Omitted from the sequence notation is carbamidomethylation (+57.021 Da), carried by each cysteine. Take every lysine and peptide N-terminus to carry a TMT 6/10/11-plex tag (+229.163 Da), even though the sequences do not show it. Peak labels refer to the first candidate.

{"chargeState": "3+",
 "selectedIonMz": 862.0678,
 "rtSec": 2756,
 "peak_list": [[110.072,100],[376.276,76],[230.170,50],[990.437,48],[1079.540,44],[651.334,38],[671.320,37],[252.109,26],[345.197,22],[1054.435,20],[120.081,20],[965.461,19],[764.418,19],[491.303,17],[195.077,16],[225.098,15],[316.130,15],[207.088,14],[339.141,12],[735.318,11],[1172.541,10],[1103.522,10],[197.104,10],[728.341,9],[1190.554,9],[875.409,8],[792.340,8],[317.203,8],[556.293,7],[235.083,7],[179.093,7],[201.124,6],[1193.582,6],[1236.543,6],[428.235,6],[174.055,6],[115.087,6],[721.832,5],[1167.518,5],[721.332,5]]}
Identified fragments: y1 = 376.276; y2 = 491.303; y3 = 651.334; y4 = 764.418; y6 = 1079.540; y7 = 1193.582; b1 = 345.197; b4 = 735.318; b5 = 792.340; b7 = 1054.435; b8 = 1167.518; y5-NH3 = 965.461; b2-CH4SO = 428.235; b3-CH4SO = 556.293; b4-CH4SO = 671.320; b5-CH4SO = 728.341; b6-CH4SO = 875.409; b7-CH4SO = 990.437; b8-CH4SO = 1103.522; b9-CH4SO = 1190.554; b9-H2O = 1236.543; a1 = 317.203; int. SH-CO = 197.104; int. IS = 201.124; int. SH-H2O = 207.088; int. SH = 225.098; int. HN = 252.109; int. PW(diox) = 316.130; int. SHN = 339.141; imm(H) = 110.072; imm(F) = 120.081; tag ion = 230.170
Peptide: DM(ox)QDGFDISHNPW(diox)ICDK
Confidence in the match: 90%
Modifications: oxidation on M2 and dioxidation on W13
Formula: C105[13C]8H168N26[15N]2O37S2
Error: +1.5 ppm
Intensity explained: 92%
Backbone bonds with an ion: 11 of 16
Source protein: Leucine-rich HEV glycoprotein (Lrg1, Q91XL1)
Location: 282-298
Neutral mass: 2583.182 Da

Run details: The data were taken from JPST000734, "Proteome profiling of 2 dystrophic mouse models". Derived from Mus musculus. Recorded for this sample: strain: C57BL/6 background; material: tibialis anterior muscle; health: mixed: healthy and Duchenne muscular dystrophy models; time: 80 weeks of age; multiplexed genotypes: wild type, mdx, mdx52 (3 mice each); fraction: IEF fraction 20. The enzyme used for digestion was trypsin. Instrument: Q Exactive, HCD.